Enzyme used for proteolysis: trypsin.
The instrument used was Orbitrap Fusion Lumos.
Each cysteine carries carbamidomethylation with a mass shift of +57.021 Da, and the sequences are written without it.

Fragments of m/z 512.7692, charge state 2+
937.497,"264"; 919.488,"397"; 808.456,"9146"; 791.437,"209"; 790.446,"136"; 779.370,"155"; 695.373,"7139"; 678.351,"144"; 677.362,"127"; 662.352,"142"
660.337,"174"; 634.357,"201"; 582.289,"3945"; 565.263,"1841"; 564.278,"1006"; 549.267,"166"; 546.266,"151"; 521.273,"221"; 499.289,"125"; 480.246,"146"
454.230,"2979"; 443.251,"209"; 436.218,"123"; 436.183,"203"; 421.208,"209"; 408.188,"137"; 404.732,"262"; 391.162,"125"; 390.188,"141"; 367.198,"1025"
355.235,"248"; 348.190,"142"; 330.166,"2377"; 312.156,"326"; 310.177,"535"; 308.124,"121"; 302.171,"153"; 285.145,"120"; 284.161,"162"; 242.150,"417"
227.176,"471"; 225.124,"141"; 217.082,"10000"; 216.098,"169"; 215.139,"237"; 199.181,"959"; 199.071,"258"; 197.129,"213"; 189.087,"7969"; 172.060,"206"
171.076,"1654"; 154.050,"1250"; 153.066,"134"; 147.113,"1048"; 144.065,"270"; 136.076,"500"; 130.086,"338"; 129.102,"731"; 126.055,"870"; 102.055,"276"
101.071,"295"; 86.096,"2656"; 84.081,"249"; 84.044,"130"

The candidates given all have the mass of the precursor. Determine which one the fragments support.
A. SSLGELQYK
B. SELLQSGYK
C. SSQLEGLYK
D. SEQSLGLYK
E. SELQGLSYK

Option B, SELLQSGYK.

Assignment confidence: 99%
Explained peaks:
  84.044 imm(E-H2O)
  84.081 imm(K-NH3)
  86.096 imm(L/I)
  101.071 imm(Q)
  102.055 imm(E)
  129.102 y1-H2O
  130.086 y1-NH3
  136.076 imm(Y)
  147.113 y1
  189.087 a2
  199.071 b2-H2O
  199.181 internal-LL-CO
  216.098 internal-QS
  217.082 b2
  227.176 internal-LL
  242.150 internal-LQ
  302.171 a3
  308.124 internal-SGY
  310.177 y2
  312.156 b3-H2O
  330.166 b3
  348.190 y6++
  355.235 internal-LLQ
  367.198 y3
  404.732 y7++
  436.183 internal-QSGY
  436.218 y4-H2O
  443.251 b4
  454.230 y4
  564.278 y5-H2O
  565.263 y5-NH3
  582.289 y5
  677.362 y6-H2O
  678.351 y6-NH3
  695.373 y6
  790.446 y7-H2O
  791.437 y7-NH3
  808.456 y7
  919.488 y8-H2O
  937.497 y8